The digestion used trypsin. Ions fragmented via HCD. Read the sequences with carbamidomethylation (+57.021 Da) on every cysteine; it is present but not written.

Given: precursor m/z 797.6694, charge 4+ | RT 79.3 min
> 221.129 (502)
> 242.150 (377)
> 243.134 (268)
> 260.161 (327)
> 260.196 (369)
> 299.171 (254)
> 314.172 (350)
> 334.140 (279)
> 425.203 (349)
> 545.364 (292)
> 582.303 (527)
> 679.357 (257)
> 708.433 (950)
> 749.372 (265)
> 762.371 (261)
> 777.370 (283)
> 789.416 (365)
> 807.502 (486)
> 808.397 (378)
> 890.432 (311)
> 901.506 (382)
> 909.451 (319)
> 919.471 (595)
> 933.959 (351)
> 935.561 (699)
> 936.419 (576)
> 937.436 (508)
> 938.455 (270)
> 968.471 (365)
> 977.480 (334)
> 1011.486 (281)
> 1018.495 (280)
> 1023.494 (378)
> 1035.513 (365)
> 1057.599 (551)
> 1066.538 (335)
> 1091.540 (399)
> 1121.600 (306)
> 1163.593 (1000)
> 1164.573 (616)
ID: LAELMEEHKEELATLESLDAGAVYTLALK (probable)
Molecular formula: C141H231N33O48S
Monoisotopic mass: 3186.6370 Da
Error: +3.6 ppm
Backbone bonds with an ion: 11 of 28
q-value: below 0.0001
Observed mass: 3186.648 Da
Matched peaks: 260.196 y2; 299.171 internal AGAV; 314.172 b3; 545.364 y5; 708.433 y6; 762.371 b13(2+); 807.502 y7; 933.959 b16(2+); 935.561 y9; 968.471 b17-H2O(2+); 977.480 b17(2+); 1091.540 b19(2+); 1121.600 y11